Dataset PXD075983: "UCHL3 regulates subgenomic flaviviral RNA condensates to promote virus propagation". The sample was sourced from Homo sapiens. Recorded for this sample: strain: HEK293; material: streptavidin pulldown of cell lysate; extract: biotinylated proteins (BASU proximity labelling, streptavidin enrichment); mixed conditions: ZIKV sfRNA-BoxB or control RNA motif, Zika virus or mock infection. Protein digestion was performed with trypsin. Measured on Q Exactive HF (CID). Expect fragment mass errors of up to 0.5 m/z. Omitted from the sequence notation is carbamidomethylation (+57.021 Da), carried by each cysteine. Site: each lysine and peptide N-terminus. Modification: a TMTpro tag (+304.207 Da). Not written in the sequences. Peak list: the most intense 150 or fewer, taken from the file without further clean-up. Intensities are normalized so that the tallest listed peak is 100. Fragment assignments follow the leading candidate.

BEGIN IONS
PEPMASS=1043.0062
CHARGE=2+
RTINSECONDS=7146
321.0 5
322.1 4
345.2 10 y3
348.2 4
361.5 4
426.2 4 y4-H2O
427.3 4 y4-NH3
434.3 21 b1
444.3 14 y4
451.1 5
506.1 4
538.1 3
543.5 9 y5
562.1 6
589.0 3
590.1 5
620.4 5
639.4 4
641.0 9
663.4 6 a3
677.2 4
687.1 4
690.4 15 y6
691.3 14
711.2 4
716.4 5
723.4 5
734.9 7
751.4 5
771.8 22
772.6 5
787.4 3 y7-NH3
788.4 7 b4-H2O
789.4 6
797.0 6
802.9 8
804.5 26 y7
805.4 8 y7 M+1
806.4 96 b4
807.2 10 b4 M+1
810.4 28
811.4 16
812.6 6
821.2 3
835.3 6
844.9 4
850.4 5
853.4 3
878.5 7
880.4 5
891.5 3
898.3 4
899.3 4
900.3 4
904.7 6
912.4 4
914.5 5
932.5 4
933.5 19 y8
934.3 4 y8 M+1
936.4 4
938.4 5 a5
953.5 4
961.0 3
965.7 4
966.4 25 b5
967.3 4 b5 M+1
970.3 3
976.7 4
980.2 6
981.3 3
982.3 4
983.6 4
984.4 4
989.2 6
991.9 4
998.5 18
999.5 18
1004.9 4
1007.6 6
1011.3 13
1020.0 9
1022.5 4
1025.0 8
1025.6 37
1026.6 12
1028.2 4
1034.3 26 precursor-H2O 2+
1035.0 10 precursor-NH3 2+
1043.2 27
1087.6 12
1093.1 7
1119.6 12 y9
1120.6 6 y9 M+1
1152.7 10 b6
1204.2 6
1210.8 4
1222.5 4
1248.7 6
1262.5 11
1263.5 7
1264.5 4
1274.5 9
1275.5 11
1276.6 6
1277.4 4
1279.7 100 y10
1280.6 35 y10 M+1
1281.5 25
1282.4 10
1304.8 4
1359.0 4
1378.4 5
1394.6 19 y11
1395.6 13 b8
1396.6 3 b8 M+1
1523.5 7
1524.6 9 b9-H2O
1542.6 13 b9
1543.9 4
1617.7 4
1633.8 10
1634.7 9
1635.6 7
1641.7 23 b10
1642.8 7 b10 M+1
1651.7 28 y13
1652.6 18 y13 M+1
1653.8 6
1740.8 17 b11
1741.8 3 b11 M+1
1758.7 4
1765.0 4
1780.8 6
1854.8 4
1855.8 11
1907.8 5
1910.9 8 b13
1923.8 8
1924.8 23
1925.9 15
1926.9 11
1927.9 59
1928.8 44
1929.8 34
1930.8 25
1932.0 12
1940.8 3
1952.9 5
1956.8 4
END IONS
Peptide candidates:
* EQEDCWENFVVLGR [99%]
Calculated mass: 2083.9958 Da
Observed mass: 2083.998 Da
Residues the ladder does not order: Q2-E3, L12-G13